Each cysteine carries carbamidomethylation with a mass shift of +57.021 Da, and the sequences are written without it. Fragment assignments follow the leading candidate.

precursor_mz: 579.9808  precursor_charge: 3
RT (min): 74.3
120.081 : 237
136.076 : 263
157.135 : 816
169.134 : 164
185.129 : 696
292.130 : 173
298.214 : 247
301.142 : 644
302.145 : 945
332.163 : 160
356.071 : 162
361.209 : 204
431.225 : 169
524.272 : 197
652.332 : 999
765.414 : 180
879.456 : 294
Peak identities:
361.209 y3 +VDK
524.272 y4 +Y
652.332 y6 +GA
765.414 y7 +L
879.456 y8 +N
185.129 b2 +AI
298.214 b3 +L
431.225 y8-H2O 2+
157.135 a2
292.130 internal GAY
332.163 internal PSF
120.081 imm F
136.076 imm Y
ID: AILMPSFVNLGAYVDK [good, 90%]
Modified residues: none; Theoretical neutral mass: 1736.9171 Da; Matched intensity: 71%; Bonds covered: 7 of 15; Neutral mass: 1736.921 Da; Peptide ends: one end was not made by the enzyme

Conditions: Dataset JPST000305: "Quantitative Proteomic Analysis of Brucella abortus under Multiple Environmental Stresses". Source species: Brucella abortus. Sample details: strain: 104-M; material: cells. Proteolysis: trypsin. The data come from Q Exactive.